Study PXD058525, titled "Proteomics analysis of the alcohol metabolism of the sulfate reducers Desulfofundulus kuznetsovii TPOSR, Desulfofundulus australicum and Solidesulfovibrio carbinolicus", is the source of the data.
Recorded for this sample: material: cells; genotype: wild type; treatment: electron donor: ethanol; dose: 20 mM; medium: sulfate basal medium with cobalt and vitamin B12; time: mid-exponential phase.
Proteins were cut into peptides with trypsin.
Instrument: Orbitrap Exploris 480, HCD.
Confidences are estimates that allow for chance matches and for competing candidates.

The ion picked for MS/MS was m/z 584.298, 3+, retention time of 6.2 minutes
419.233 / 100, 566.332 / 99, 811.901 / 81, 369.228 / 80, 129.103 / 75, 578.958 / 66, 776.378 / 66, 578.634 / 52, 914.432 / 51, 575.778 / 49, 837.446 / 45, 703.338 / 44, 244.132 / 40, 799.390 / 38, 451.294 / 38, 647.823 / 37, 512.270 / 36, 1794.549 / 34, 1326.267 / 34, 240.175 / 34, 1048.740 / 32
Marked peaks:
* 369.228 = y3 +PPR
* 837.446 = y8
* 419.233 = y8^2
* 512.270 = y10^2 +AD
* 647.823 = y13^2 +EAA
* 776.378 = y15^2 +EQ
* 811.901 = y16^2 +A
* 799.390 = b8
* 914.432 = b9 +D
* 703.338 = y14-17^2
* 578.634 = p-17^3
Candidates, best first:
1. KAEQEAAADGGPKEPPR [90%]
Modifications: none; Molecular formula: C73H119N23O27; Calculated monoisotopic mass: 1749.8646 Da; Intensity explained: 56%; Cleavages seen: 7 of 16; Measured neutral mass: 1749.872 Da